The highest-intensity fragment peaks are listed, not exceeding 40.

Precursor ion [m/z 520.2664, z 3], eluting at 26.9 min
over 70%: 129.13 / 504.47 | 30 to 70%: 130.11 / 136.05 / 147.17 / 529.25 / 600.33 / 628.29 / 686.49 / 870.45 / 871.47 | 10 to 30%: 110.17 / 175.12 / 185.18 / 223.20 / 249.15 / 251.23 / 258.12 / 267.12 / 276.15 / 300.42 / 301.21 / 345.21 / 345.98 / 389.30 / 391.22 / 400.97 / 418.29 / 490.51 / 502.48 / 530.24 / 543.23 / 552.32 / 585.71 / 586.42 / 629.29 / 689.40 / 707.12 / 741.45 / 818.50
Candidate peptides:
1) DREQVLEHYLEK [very strong, 99%]
Formula: C68H107N19O23
Calculated mass: 1557.7787 Da
Error: -0.9 ppm
Cleavages seen: 8 of 11
Organism: Escherichia coli
Observed mass: 1557.777 Da
Order not fixed by the main ion series: D1-Q4
Fragment ions: 147.17 -> y1; 276.15 -> y2; 389.30 -> y3; 552.32 -> y4; 689.40 -> y5; 345.21 -> y5^2; 818.50 -> y6; 529.25 -> b4; 628.29 -> b5; 741.45 -> b6; 870.45 -> b7; 504.47 -> b8^2; 585.71 -> b9^2; 391.22 -> b9^3; 707.12 -> b11^2; 129.13 -> y1-18; 258.12 -> y2-18; 600.33 -> a5; 110.17 -> imm. H; 136.05 -> imm. Y; 530.24 -> b4+i; 629.29 -> b5+i; 871.47 -> b7+i

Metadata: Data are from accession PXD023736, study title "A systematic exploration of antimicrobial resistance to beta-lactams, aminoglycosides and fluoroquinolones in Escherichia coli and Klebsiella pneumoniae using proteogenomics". The sample was taken from Escherichia coli. Recorded for this sample: material: cell pellet; medium: Mueller-Hinton II broth; time: overnight culture. The proteins were cleaved with trypsin. MS/MS on Orbitrap Fusion Lumos, fragmentation by HCD. Expect fragment mass errors of up to 0.5 m/z.